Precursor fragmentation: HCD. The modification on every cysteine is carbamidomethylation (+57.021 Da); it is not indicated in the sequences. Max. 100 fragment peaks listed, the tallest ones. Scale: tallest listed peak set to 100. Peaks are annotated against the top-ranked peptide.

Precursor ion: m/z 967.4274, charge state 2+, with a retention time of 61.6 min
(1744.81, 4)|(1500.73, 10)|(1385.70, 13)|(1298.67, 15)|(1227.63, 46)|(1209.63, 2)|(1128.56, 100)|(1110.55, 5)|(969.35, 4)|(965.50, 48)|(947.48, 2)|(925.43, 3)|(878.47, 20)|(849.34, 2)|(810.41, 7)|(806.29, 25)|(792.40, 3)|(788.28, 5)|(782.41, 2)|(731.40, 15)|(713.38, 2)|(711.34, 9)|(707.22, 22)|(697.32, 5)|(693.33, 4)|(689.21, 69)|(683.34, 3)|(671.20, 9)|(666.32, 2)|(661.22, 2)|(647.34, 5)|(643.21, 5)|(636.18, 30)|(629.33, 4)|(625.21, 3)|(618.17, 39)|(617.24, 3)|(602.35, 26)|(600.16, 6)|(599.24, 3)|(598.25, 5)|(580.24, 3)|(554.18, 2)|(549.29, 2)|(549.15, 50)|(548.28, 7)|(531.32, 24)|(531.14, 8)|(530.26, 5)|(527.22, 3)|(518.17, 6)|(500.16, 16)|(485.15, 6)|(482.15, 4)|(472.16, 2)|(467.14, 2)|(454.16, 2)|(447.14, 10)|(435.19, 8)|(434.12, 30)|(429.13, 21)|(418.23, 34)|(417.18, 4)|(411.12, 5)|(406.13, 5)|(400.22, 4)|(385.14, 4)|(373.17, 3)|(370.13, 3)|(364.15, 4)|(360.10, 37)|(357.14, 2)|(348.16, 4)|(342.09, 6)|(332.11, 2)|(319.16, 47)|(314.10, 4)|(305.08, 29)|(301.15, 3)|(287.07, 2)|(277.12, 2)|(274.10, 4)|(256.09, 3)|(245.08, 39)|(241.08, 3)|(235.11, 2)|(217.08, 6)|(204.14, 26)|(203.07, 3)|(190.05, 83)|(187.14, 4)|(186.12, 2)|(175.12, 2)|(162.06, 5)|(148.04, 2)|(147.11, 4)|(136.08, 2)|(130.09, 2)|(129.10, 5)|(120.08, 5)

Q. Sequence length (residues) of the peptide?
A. It has 17 residues.

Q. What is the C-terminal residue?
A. K (lysine).

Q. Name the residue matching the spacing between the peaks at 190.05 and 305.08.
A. A residue mass of 115.03, that of aspartate (D), matches the observed gap of 115.03.

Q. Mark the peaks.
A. y1 at 147.11 | y2 at 204.14 | y3 at 319.16 | y4 at 418.23 | y5 at 531.32 | y6 at 602.35 | y7 at 731.40 | y8 at 878.47 | y9 at 965.50 | y10 at 1128.56 | y11 at 1227.63 | y12 at 1298.67 | y13 at 1385.70 | y14 at 1500.73 | y16 at 1744.81 | b1 at 190.05 | b2 at 305.08 | b3 at 434.12 | b4 at 549.15 | b5 at 636.18 | b6 at 707.22 | b7 at 806.29 | b8 at 969.35 | y1-H2O at 129.10 | y1-NH3 at 130.09 | y2-H2O at 186.12 | y3-H2O at 301.15 | y4-H2O at 400.22 | y7-H2O at 713.38 | y9-H2O at 947.48 | y10-H2O at 1110.55 | b2-CH4SO at 241.08 | b2-H2O at 287.07 | b3-CH4SO at 370.13 | b4-CH4SO at 485.15 | b4-H2O at 531.14 | b5-H2O at 618.17 | b6-H2O at 689.21 | b7-H2O at 788.28 | a1 at 162.06 | a3 at 406.13 | internal-DS at 203.07 | internal-DE-CO at 217.08 | internal-SF at 235.11 | internal-DE at 245.08 | internal-DSA-H2O at 256.09 | internal-DSA at 274.10 | internal-FE at 277.12 | internal-EDS-H2O at 314.10 | internal-EDS at 332.11 | internal-DED-H2O at 342.09 | internal-FEA at 348.16 | internal-DED at 360.10 | internal-SFE at 364.15 | internal-DSAV at 373.17 | internal-SFEA at 435.19 | internal-DEDS at 447.14 | internal-YSFE at 527.22 | immonium F at 120.08 | immonium Y at 136.08

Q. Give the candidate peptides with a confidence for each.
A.
  (ac)-M(ox)DEDSAVYSFEALVDGK (high)

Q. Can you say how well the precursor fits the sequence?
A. Theoretical m/z = 967.4222, thus error = +5.4 ppm.

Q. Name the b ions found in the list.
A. b1, b2, b3, b4, b5, b6, b7 and b8.